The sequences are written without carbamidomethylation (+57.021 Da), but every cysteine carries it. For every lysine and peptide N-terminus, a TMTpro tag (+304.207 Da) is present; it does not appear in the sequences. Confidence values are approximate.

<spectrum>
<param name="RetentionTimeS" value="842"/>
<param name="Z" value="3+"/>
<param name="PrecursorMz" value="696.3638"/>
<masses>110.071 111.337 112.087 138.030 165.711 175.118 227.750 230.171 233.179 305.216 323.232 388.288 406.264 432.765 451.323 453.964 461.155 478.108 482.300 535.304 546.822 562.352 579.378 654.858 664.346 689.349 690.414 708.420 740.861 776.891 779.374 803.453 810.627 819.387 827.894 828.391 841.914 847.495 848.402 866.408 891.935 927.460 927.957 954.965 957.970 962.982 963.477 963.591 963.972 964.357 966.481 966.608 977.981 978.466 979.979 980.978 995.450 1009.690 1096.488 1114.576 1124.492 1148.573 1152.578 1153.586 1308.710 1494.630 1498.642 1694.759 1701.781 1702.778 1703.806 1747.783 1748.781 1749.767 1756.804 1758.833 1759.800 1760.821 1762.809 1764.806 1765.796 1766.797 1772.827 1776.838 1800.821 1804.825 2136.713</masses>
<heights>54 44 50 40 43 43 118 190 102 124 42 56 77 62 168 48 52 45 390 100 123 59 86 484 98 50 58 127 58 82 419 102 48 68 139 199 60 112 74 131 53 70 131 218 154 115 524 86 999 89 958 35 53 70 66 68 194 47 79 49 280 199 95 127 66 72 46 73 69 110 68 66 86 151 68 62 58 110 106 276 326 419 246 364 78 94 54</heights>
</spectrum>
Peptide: TEEDSEEVREQK
Reliability: confident, 99%
Not ruled out: none
Formula: C74[13C]14H145N19[15N]4O34
Monoisotopic mass: 2086.0675 Da
Precursor error: +1.0 ppm
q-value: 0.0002
Protein match: Hsp90 co-chaperone Cdc37 (CDC37, Q16543)
Species: Homo sapiens
Precursor neutral mass: 2086.070 Da
Residues whose order the peaks leave open: none
Assignments: Imm-R-NH3 = 112.087, intact tag = 305.216, b1 = 406.264, y4++ = 432.765, y1 = 451.323, int(EEDS) = 461.155, y5++ = 482.300, b2 = 535.304, y6++ = 546.822, y2-NH3 = 562.352, y2 = 579.378, y8++ = 654.858, b3 = 664.346, y3-H2O = 690.414, y3 = 708.420, y10++ = 776.891, b4 = 779.374, y4-NH3 = 847.495, b5-H2O = 848.402, b5 = 866.408, y5 = 963.591, b6 = 995.450, b7 = 1124.492, y8 = 1308.710

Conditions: This sample is of Homo sapiens origin. Sample details: material: cells. Protease used: trypsin. The technique used to fragment the peptides was HCD.